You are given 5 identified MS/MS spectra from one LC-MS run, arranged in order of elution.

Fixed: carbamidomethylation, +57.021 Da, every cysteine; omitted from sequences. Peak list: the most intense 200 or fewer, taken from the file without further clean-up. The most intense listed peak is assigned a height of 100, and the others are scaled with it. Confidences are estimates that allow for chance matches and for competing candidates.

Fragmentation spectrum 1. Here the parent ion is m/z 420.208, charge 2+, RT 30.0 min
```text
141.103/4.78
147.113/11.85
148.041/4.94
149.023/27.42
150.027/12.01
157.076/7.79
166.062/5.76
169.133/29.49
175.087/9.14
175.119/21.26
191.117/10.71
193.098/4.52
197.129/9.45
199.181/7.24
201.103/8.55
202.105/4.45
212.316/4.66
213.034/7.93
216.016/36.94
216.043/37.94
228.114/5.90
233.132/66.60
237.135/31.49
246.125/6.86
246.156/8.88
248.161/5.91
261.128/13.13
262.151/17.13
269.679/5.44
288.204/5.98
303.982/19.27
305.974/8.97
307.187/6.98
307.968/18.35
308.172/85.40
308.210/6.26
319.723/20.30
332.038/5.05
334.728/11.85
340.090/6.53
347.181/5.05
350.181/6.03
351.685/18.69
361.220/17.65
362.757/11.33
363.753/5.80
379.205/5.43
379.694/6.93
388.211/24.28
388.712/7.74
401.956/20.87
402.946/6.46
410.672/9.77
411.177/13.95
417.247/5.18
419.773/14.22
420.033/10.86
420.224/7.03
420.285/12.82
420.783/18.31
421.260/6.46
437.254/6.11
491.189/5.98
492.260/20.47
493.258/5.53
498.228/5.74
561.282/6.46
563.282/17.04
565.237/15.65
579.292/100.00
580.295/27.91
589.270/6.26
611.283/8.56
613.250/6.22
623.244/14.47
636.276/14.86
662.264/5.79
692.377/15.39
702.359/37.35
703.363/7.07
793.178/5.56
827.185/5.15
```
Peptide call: M(+15.99)LSMVSR
Conf.: confident, 99%
Other contenders: nothing close
Mods: oxidation on M1
Elemental formula: C33H62N10O11S2
Peak assignments: y1 at 175.119 | y2 at 262.151 | y3 at 361.220 | y4 at 492.260 | y5 at 579.292 | y6 at 692.377 | b2 at 261.128 | y5-H2O at 561.282 | b2-CH4SO at 197.129 | a2 at 233.132 | precursor-CH4SO++ at 388.211 | precursor-CH4SO++ iso1 at 388.712 | y5 iso1 at 580.295

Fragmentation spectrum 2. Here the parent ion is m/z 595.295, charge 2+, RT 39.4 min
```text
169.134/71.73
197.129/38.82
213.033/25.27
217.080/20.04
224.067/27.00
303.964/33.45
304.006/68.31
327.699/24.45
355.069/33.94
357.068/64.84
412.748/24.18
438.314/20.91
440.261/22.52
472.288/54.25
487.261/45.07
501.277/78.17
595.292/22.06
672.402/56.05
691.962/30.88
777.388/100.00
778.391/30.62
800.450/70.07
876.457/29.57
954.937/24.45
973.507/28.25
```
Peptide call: SEPVFEPATGR
Conf.: probable, 90%
Other contenders: nothing close
Mods: none
Elemental formula: C52H80N14O18
Peak assignments: y5 at 501.277 | y7 at 777.388 | y8 at 876.457 | y9 at 973.507 | y9++ at 487.261 | b2 at 217.080 | precursor++ at 595.292 | y7 iso1 at 778.391

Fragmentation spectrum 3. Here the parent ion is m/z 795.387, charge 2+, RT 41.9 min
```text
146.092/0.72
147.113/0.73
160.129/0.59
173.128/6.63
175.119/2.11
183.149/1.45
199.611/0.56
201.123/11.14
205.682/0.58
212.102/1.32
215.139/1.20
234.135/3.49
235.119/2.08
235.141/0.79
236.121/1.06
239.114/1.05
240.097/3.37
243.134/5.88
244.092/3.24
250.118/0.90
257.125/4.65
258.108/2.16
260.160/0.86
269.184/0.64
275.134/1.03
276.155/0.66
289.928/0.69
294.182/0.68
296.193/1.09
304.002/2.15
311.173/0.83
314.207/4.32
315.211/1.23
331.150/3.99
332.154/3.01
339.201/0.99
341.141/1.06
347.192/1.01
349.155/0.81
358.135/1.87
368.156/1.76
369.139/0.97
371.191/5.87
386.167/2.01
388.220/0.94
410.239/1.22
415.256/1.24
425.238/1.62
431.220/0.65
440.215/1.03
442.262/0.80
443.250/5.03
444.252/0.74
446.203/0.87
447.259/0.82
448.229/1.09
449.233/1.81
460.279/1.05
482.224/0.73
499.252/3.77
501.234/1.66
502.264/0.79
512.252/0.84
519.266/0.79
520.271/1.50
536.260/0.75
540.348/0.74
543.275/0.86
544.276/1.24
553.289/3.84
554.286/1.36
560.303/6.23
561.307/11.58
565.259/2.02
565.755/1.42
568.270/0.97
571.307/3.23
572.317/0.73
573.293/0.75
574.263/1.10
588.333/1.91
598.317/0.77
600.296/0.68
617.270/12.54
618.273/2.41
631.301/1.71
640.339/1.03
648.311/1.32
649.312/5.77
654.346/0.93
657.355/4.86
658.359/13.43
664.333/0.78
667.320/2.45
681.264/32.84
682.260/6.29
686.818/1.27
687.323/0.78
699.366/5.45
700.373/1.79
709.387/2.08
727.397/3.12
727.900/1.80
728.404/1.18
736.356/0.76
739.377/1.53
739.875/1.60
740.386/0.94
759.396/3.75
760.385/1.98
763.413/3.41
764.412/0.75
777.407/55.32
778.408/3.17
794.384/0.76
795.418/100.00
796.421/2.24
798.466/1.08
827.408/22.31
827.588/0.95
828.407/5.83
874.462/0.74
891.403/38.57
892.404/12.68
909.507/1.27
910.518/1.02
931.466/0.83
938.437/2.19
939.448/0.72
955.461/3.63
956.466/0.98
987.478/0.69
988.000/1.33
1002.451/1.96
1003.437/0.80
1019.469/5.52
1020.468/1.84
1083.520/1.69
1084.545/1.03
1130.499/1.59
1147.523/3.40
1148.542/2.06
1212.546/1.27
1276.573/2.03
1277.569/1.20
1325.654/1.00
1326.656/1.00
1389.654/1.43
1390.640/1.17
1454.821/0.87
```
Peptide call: TVLEQQPIPM(+15.99)M(+15.99)DR
Conf.: confident, 99%
Other contenders: nothing close
Mods: oxidation on M10 and oxidation on M11
Elemental formula: C66H112N18O23S2
Peak assignments: y1 at 175.119 | y5 at 681.264 | y7 at 891.403 | y7++ at 446.203 | y8 at 1019.469 | y9 at 1147.523 | y9++ at 574.263 | y10 at 1276.573 | y11 at 1389.654 | b2 at 201.123 | b3 at 314.207 | b4 at 443.250 | b5 at 571.307 | b6 at 699.366 | b8 at 909.507 | y5-CH4SO at 617.270 | y7-CH4SO at 827.408 | y8-CH4SO at 955.461 | y8-NH3 at 1002.451 | y8-H2O++ at 501.234 | y9-CH4SO at 1083.520 | y9-NH3 at 1130.499 | y9-H2O++ at 565.259 | y11-CH4SO at 1325.654 | y11-NH3++ at 686.818 | y12-NH3++ at 736.356 | b3-H2O at 296.193 | b4-H2O at 425.238 | b5-H2O at 553.289 | a2 at 173.128 | a4 at 415.256 | internal-QPI at 339.201 | internal-EQQ-H2O at 368.156 | internal-LEQ at 371.191 | internal-EQQ at 386.167 | internal-LEQQ at 499.252 | b3 iso1 at 315.211 | b4 iso1 at 444.252 | y5-CH4SO iso1 at 618.273 | y11-NH3++ iso1 at 687.323 | b6 iso1 at 700.373 | y7-CH4SO iso1 at 828.407 | y7 iso1 at 892.404 | b8 iso1 at 910.518 | y8-CH4SO iso1 at 956.466 | y8 iso1 at 1020.468 | y10 iso1 at 1277.569 | y11-CH4SO iso1 at 1326.656

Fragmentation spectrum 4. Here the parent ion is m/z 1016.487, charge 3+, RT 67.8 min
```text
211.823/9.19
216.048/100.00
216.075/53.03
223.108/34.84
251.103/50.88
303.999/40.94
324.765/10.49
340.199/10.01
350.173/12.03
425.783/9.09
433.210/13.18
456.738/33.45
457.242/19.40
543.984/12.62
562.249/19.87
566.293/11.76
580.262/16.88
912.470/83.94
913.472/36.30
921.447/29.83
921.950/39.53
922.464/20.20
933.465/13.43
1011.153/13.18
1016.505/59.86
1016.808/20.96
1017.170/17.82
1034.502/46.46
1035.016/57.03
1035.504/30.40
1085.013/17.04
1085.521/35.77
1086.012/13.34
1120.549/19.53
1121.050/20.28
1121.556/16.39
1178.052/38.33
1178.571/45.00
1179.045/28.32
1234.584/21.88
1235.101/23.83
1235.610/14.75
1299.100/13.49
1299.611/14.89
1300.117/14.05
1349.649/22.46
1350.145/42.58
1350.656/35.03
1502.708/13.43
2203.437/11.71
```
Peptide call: SYVTEIDATPEPNKPSQYDPHLGFGER
Conf.: probable, 90%
Other contenders: nothing close
Mods: none
Elemental formula: C135H199N35O46
Peak assignments: y8 at 912.470 | y8++ at 456.738 | y13 at 1502.708 | y16++ at 921.447 | y18++ at 1034.502 | y19++ at 1085.013 | y20++ at 1120.549 | y21++ at 1178.052 | y22++ at 1234.584 | y23++ at 1299.100 | y24++ at 1349.649 | b2 at 251.103 | b3 at 350.173 | b5 at 580.262 | b4-H2O at 433.210 | b5-H2O at 562.249 | a2 at 223.108 | internal-PNK at 340.199 | internal-PEPNK at 566.293 | y8++ iso1 at 457.242 | y8 iso1 at 913.472 | y16++ iso1 at 921.950 | y19++ iso1 at 1085.521 | y20++ iso1 at 1121.050 | y20++ iso2 at 1121.556 | y23++ iso1 at 1299.611 | y23++ iso2 at 1300.117 | y24++ iso1 at 1350.145 | y24++ iso2 at 1350.656

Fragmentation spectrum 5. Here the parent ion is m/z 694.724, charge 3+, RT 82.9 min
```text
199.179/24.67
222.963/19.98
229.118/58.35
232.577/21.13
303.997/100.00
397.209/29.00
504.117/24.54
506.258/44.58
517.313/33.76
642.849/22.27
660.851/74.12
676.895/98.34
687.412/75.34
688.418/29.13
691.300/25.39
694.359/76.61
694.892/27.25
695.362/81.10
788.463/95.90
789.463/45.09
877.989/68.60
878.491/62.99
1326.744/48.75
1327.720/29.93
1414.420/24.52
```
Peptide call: LDVSVNKPGAEAITGLLQTR
Conf.: probable, 90%
Other contenders: nothing close
Mods: none
Elemental formula: C90H156N26O30
Peak assignments: y4 at 517.313 | y6 at 687.412 | y7 at 788.463 | y13 at 1326.744 | y17++ at 877.989 | b2 at 229.118 | b4-H2O at 397.209 | y6 iso1 at 688.418 | y7 iso1 at 789.463 | y17++ iso1 at 878.491

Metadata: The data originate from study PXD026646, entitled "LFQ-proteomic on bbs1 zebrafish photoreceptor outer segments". Biological source: Danio rerio. The sample: material: photoreceptor outer segments (retina); genotype: wild type sibling; time: adult, 5 months; extract: sucrose gradient enriched outer segments. The protease here was trypsin. Acquisition details: instrument Q Exactive HF, fragmentation HCD.